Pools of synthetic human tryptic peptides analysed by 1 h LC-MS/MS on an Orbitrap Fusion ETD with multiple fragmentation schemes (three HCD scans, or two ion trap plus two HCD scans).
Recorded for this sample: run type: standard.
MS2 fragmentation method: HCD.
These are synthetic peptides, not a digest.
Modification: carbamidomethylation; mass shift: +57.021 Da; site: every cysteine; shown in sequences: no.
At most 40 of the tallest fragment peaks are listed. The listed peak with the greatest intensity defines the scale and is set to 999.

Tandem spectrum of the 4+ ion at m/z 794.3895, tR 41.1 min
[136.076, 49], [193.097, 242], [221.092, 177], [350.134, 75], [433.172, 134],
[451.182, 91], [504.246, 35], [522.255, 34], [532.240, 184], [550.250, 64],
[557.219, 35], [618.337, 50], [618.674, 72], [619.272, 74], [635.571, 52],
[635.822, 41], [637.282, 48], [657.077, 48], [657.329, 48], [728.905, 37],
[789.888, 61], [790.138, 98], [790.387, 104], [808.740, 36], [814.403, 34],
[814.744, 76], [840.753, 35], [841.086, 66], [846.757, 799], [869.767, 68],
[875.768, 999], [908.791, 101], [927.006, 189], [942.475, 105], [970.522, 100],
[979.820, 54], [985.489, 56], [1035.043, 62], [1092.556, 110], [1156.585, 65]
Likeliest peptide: GYETVSPEQDESPGLELGRDHSFIATIAR 90%
PTMs: none
Chemical formula: C137H212N38O49
Theoretical neutral mass: 3173.5265 Da
Intensity explained: 89%
Cleavages seen: 12 of 28
Observed mass: 3173.529 Da
Residues whose order the peaks leave open: G1-Y2, P13-E16, L17-R29
Identified fragments: immonium Y at 136.076, a2 at 193.097, b2 at 221.092, b3 at 350.134, b4-H2O at 433.172, b4 at 451.182, a5 at 522.255, b5-H2O at 532.240, b5 at 550.250, y17 3+ at 618.337, y17 3+ iso1 at 618.674, b6-H2O at 619.272, b6 at 637.282, y13 2+ at 728.905, precursor-H2O 4+ at 789.888, precursor-NH3 4+ at 790.138, precursor-NH3 4+ iso1 at 790.387, y22 3+ at 814.403, y22 3+ iso1 at 814.744, y23 3+ at 846.757, y24 3+ at 875.768, y25 3+ at 908.791, y17 2+ at 927.006, y26 3+ at 942.475, y18 2+ at 970.522, y27 3+ at 985.489, y19 2+ at 1035.043, y20 2+ at 1092.556, y21 2+ at 1156.585